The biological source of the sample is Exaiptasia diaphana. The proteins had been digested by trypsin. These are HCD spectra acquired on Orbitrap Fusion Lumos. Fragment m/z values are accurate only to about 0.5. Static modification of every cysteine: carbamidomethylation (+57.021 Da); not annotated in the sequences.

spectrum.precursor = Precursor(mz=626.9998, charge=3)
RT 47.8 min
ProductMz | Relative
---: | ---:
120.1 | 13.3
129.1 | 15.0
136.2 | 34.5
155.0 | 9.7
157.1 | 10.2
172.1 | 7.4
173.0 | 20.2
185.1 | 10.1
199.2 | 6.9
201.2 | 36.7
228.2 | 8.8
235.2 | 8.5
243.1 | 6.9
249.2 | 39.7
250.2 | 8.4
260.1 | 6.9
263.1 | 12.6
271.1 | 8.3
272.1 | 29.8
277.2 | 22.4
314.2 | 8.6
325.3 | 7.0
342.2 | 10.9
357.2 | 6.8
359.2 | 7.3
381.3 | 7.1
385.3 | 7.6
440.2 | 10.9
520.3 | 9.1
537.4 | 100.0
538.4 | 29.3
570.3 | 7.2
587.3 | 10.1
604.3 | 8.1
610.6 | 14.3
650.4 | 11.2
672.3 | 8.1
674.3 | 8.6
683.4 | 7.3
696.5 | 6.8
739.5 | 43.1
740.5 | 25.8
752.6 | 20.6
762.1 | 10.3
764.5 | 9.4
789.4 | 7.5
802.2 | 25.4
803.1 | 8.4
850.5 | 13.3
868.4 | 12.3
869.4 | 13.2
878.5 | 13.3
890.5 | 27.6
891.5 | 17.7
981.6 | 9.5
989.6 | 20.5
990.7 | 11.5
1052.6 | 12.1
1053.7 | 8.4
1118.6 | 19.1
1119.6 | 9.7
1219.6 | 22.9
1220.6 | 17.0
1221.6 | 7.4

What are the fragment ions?
mz,ion
674.3,y5
789.4,y6
1118.6,y9
1219.6,y10
610.6,y10²⁺
752.6,y13²⁺
802.2,y14²⁺
277.2,b2
381.3,b7²⁺
157.1,y1-H2O
359.2,b3-NH3
249.2,a2
890.5,y7 or b8
989.6,y8 or b9
136.2,Y immonium
1119.6,y9 iso1
1220.6,y10 iso1

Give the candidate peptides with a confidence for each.
IYVGNLTEVTDEEKLR
Confidence in the match: very high, 99%

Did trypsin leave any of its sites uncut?
n = 1; after K14.

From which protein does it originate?
RRM domain-containing protein (A0A913YY17), residues 27 to 42.

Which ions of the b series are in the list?
b2 and b7.

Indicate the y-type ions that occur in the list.
y5, y6, y9, y10, y13 and y14.